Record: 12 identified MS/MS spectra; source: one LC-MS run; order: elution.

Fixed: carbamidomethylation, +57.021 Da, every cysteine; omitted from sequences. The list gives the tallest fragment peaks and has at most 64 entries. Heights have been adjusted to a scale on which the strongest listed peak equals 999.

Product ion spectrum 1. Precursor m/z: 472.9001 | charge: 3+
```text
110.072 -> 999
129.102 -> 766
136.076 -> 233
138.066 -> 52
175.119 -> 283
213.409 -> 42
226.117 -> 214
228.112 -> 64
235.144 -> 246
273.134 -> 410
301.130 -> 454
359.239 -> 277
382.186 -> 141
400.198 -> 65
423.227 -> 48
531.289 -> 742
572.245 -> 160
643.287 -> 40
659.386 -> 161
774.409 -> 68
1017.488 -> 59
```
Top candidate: HYVGDADKGDAIR (prob. 0.99)
Matched peaks: H immonium = 110.072; Y immonium = 136.076; y1 = 175.119; a2 = 273.134; b2 = 301.130; y3 = 359.239; b3-18 = 382.186; b3 = 400.198; y8(2+) = 423.227; y5 = 531.289; b5 = 572.245; b6 = 643.287; y6 = 659.386; y7 = 774.409; y10 = 1017.488

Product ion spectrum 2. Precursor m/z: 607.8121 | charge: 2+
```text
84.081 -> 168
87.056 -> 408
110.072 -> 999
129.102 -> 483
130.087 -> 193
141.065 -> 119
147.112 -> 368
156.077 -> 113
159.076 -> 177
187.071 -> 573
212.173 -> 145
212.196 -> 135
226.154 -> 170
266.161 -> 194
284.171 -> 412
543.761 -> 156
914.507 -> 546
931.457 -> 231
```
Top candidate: GENPKEYLHK (prob. 0.90)
Matched peaks: K-17 immonium = 84.081; N immonium = 87.056; H immonium = 110.072; y1-18 = 129.102; y1-17 = 130.087; y1 = 147.112; a2 = 159.076; b2 = 187.071; int. PK = 226.154; y2-18 = 266.161; y2 = 284.171; y7 = 914.507; b8 = 931.457

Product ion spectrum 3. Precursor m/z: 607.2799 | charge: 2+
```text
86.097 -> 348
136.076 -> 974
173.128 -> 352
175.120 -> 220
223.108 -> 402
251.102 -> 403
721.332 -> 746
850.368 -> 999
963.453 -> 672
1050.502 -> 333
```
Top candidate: YSIEECKER (prob. 0.99)
Matched peaks: L/I immonium = 86.097; Y immonium = 136.076; y1 = 175.120; a2 = 223.108; b2 = 251.102; y5 = 721.332; y6 = 850.368; y7 = 963.453; y8 = 1050.502

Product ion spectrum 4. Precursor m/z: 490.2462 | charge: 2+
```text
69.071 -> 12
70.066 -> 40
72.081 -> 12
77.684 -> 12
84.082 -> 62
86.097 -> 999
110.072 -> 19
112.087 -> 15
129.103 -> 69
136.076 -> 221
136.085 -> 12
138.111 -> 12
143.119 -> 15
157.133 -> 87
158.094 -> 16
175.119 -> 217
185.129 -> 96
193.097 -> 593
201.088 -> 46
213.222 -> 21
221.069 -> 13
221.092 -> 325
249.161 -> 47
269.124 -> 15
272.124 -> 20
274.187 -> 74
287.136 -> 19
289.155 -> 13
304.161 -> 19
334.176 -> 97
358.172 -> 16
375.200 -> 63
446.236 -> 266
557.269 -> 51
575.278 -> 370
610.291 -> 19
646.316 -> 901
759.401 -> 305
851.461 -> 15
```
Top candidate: GYIAEAAER (prob. 0.99)
Matched peaks: L/I immonium = 86.097; R-17 immonium = 112.087; Y immonium = 136.076; int. IA-28 = 157.133; y1-17 = 158.094; y1 = 175.119; int. IA = 185.129; a2 = 193.097; int. AE = 201.088; b2 = 221.092; int. AEA = 272.124; y2-17 = 287.136; y2 = 304.161; b3 = 334.176; y3-17 = 358.172; y3 = 375.200; y4 = 446.236; y5-18 = 557.269; y5 = 575.278; y6 = 646.316; y7 = 759.401

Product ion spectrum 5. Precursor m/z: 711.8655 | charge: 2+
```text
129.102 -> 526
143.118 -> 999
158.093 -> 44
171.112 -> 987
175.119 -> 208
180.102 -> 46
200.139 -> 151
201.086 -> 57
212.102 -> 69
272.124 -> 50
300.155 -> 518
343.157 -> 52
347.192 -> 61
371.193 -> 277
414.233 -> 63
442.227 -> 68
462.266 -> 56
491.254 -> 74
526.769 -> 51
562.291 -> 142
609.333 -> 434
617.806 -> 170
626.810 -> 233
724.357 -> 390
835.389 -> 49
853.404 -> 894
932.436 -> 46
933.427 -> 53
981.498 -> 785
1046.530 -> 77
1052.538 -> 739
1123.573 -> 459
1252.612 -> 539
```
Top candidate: AVEAAKEDFSTVR (prob. 0.99)
Matched peaks: a2 = 143.118; y1-17 = 158.093; b2 = 171.112; y1 = 175.119; int. AK = 200.139; int. EA = 201.086; int. EAA = 272.124; b3 = 300.155; b4 = 371.193; a5 = 414.233; b5 = 442.227; y4 = 462.266; y8(2+) = 491.254; y9(2+) = 526.769; y10(2+) = 562.291; y5 = 609.333; y11-18(2+) = 617.806; y11(2+) = 626.810; y6 = 724.357; y7-18 = 835.389; y7 = 853.404; y8 = 981.498; y9 = 1052.538; y10 = 1123.573; y11 = 1252.612

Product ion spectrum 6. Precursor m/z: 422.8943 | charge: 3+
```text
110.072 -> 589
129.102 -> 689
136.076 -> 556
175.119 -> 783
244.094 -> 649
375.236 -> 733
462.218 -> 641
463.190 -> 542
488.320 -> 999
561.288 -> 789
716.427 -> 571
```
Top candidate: (pyro)-QAAPEADILSIR (prob. 0.90)
Matched peaks: y1 = 175.119; y3 = 375.236; b5-17 = 463.190; y4 = 488.320; y6 = 716.427

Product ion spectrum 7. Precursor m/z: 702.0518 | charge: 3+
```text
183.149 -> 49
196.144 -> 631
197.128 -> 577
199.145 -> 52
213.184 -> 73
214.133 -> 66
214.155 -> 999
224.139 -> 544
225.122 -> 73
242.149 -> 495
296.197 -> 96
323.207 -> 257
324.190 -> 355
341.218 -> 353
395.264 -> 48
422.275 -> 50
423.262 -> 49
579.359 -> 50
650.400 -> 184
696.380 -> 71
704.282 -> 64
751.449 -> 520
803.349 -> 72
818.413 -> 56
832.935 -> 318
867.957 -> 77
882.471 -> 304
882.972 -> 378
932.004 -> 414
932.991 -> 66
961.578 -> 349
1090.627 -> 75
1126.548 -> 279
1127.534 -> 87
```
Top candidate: QLVVSSERDEPITAYLRK (prob. 0.90)
Matched peaks: int. VV = 199.145; a2 = 214.155; b2-18 = 224.139; b2-17 = 225.122; b2 = 242.149; b3-18 = 323.207; b3-17 = 324.190; b3 = 341.218; b4-18 = 422.275; b4-17 = 423.262; y4 = 579.359; y5 = 650.400; prec-17(3+) = 696.380; y6 = 751.449; y14(2+) = 832.935; y15(2+) = 882.471; y15(2+) iso1 = 882.972; y16(2+) = 932.004; y8 = 961.578; y9 = 1090.627; b10-17 = 1126.548

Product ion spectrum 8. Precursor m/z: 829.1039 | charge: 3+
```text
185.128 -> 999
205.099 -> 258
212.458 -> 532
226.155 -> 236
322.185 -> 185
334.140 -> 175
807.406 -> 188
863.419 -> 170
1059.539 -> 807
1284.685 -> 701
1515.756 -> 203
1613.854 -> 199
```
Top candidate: IAFGEGPSIVETPKPVGHAFEFR (prob. 0.90)
Matched peaks: b2 = 185.128; int. FG = 205.099; int. PK = 226.155; y2 = 322.185; int. FGE = 334.140; y7 = 863.419; y9 = 1059.539; y11 = 1284.685; y14 = 1613.854

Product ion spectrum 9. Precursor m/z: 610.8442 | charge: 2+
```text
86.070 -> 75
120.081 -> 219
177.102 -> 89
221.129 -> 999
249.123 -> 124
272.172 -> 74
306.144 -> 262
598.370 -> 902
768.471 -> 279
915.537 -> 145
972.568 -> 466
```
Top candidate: TFGFGIPVVQR (prob. 0.90)
Matched peaks: F immonium = 120.081; a2 = 221.129; b2 = 249.123; b3 = 306.144; y5 = 598.370; y7 = 768.471; y8 = 915.537; y9 = 972.568

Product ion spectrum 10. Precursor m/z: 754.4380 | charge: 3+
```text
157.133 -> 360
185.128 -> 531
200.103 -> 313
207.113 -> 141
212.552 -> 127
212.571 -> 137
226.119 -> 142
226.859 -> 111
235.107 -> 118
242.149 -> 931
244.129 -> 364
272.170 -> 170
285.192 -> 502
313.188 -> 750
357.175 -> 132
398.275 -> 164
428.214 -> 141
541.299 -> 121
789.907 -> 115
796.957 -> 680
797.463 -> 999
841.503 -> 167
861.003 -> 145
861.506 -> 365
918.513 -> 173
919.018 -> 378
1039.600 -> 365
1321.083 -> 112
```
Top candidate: LAGALDKPVDEIVVSVLNRPR (prob. 0.90)
Matched peaks: a2 = 157.133; b2 = 185.128; int. AGA = 200.103; b3 = 242.149; int. DK = 244.129; y2 = 272.170; a4 = 285.192; b4 = 313.188; int. GALD = 357.175; b6 = 541.299; y14(2+) = 796.957; y14(2+) iso1 = 797.463; y7 = 841.503; y15(2+) = 861.003; y16(2+) = 918.513; y16(2+) iso1 = 919.018

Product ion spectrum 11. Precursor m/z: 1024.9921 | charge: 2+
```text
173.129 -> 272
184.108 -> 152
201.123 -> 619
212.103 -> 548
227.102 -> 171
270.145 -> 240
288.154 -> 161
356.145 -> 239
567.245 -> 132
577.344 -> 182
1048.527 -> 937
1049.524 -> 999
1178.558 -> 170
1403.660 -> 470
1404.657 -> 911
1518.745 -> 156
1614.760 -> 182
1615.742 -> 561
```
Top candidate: TVSFPNPEEPGAMDLAFAR (prob. 0.90)
Matched peaks: a2 = 173.129; int. PN-28 = 184.108; b2 = 201.123; int. PN = 212.103; int. PE = 227.102; b3-18 = 270.145; b3 = 288.154; int. PEE = 356.145; y5 = 577.344; y10 = 1048.527; y10 iso1 = 1049.524; y13 = 1403.660; y15 = 1614.760

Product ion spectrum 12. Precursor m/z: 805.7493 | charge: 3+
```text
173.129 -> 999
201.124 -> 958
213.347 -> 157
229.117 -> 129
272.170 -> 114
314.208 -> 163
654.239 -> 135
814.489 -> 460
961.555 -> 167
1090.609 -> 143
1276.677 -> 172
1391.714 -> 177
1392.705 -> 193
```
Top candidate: TVLAGPDAEAVDWEFPVFAKPR (prob. 0.90)
Matched peaks: a2 = 173.129; b2 = 201.124; y2 = 272.170; b3 = 314.208; y7 = 814.489; y8 = 961.555; y9 = 1090.609; y10 = 1276.677; y11 = 1391.714

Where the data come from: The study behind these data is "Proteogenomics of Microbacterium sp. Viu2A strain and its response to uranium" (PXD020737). The sample was prepared from Microbacterium sp. Shotgun proteomics of the bacterium Microbacterium sp. Viu2A exposed to 10 µM uranyl nitrate versus an unexposed control. Cells were sampled 30 min, 4 h and 24 h after exposure, and proteins were identified against a database derived from the strain's complete genome. Experimental condition: strain: Viu2A. The protease used was trypsin. Data were collected on Q Exactive HF.